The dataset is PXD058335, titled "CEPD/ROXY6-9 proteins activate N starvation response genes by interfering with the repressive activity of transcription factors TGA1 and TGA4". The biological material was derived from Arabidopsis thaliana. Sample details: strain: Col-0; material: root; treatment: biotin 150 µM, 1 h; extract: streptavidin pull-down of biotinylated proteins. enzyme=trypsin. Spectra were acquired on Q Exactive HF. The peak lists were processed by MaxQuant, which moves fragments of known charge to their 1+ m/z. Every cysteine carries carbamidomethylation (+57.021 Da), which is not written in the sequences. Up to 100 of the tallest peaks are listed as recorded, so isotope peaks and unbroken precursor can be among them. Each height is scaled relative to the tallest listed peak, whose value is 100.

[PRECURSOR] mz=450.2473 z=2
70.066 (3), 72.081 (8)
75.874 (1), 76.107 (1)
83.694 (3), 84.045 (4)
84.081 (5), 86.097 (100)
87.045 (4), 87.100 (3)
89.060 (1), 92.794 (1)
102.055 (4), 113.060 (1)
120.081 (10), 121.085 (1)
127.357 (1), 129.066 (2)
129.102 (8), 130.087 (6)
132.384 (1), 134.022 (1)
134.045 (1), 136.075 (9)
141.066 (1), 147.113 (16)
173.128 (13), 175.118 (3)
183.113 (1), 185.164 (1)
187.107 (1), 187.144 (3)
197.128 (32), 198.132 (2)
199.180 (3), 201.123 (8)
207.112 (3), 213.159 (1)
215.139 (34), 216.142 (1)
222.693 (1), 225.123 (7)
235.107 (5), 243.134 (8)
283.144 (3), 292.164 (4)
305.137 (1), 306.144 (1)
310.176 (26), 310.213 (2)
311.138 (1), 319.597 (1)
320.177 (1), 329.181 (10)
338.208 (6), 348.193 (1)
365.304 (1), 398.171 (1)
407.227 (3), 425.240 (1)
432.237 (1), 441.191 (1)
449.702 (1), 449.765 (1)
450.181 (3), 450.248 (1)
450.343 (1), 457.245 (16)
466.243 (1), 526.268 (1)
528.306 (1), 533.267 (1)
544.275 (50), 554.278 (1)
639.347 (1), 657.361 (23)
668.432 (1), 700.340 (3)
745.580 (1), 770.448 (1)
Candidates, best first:
1. ELLSFYK	near certain
Precursor error: +0.0 ppm; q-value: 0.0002; Measured neutral mass: 898.480 Da
Marked peaks: 84.05 is imm(E-H2O), 84.08 is imm(K-NH3), 86.10 is imm(L/I), 87.10 is imm(L/I) 13C, 102.06 is a1, 120.08 is imm(F), 121.09 is imm(F) 13C, 129.10 is y1-H2O, 130.09 is y1-NH3, 136.08 is imm(Y), 147.11 is y1, 173.13 is LS-CO internal, 183.11 is LS-H2O internal, 201.12 is LS internal, 207.11 is SF-CO internal, 215.14 is a2, 216.14 is a2 13C, 225.12 is b2-H2O, 235.11 is SF internal, 243.13 is b2, 283.14 is FY-CO internal, 292.16 is y2-H2O, 310.18 is y2, 311.14 is FY internal, 320.18 is y5-H2O++, 329.18 is y5++, 338.21 is b3-H2O, 348.19 is LSF internal, 398.17 is SFY internal, 425.24 is b4-H2O, 450.25 is p++, 457.25 is y3, 526.27 is y4-H2O, 544.28 is y4, 639.35 is y5-H2O, 657.36 is y5, 770.45 is y6